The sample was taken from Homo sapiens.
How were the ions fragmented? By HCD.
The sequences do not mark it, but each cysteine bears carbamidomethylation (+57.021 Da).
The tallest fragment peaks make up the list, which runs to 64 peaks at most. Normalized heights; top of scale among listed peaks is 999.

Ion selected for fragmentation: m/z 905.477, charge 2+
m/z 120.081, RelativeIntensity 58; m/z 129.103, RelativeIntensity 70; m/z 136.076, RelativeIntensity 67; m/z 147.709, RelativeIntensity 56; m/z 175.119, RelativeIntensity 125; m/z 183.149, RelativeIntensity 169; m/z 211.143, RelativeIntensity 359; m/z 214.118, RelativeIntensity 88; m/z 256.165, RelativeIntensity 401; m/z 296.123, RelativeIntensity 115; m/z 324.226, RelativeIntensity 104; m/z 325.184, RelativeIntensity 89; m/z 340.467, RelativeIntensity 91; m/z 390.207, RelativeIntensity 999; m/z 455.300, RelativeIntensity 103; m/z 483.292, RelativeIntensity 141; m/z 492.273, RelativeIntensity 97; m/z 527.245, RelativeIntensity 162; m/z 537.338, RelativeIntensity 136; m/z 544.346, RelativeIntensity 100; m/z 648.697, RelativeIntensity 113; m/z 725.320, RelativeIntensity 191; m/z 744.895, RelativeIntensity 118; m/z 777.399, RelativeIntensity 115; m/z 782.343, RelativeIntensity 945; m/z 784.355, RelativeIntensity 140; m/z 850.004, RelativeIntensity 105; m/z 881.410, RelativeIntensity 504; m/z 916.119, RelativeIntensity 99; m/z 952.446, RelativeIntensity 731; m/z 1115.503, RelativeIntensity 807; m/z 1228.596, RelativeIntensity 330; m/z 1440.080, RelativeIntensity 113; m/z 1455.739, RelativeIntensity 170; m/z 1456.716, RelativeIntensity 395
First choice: VGVVGGLLYAVGGYDGASR
Assignment confidence: very high
Not ruled out: none
Molecular formula: C81H128N22O25 | Bonds covered: 10 of 18 | Protein match: Kelch-like protein 2 (KLHL2, O95198) | Position in protein: 442-460 | Taxon: Homo sapiens | Precursor neutral mass: 1808.939 Da | Residues the ladder does not order: V1-V3, G5-L7, G13-D15, G16-S18
Interpreted peaks:
m/z 120.081, RelativeIntensity 58, assignment unknown; m/z 129.103, RelativeIntensity 70, assignment a2; m/z 136.076, RelativeIntensity 67, assignment imm. Y; m/z 147.709, RelativeIntensity 56, assignment unknown; m/z 175.119, RelativeIntensity 125, assignment y1; m/z 183.149, RelativeIntensity 169, assignment unknown; m/z 211.143, RelativeIntensity 359, assignment unknown; m/z 214.118, RelativeIntensity 88, assignment int. VGG; m/z 256.165, RelativeIntensity 401, assignment b3; m/z 296.123, RelativeIntensity 115, assignment unknown; m/z 324.226, RelativeIntensity 104, assignment unknown; m/z 325.184, RelativeIntensity 89, assignment unknown; m/z 340.467, RelativeIntensity 91, assignment unknown; m/z 390.207, RelativeIntensity 999, assignment y4; m/z 455.300, RelativeIntensity 103, assignment unknown; m/z 483.292, RelativeIntensity 141, assignment unknown; m/z 492.273, RelativeIntensity 97, assignment unknown; m/z 527.245, RelativeIntensity 162, assignment unknown; m/z 537.338, RelativeIntensity 136, assignment unknown; m/z 544.346, RelativeIntensity 100, assignment unknown; m/z 648.697, RelativeIntensity 113, assignment unknown; m/z 725.320, RelativeIntensity 191, assignment y7; m/z 744.895, RelativeIntensity 118, assignment unknown; m/z 777.399, RelativeIntensity 115, assignment unknown; m/z 782.343, RelativeIntensity 945, assignment y8; m/z 784.355, RelativeIntensity 140, assignment unknown; m/z 850.004, RelativeIntensity 105, assignment unknown; m/z 881.410, RelativeIntensity 504, assignment y9; m/z 916.119, RelativeIntensity 99, assignment unknown; m/z 952.446, RelativeIntensity 731, assignment y10; m/z 1115.503, RelativeIntensity 807, assignment y11; m/z 1228.596, RelativeIntensity 330, assignment y12; m/z 1440.080, RelativeIntensity 113, assignment unknown; m/z 1455.739, RelativeIntensity 170, assignment y15; m/z 1456.716, RelativeIntensity 395, assignment unknown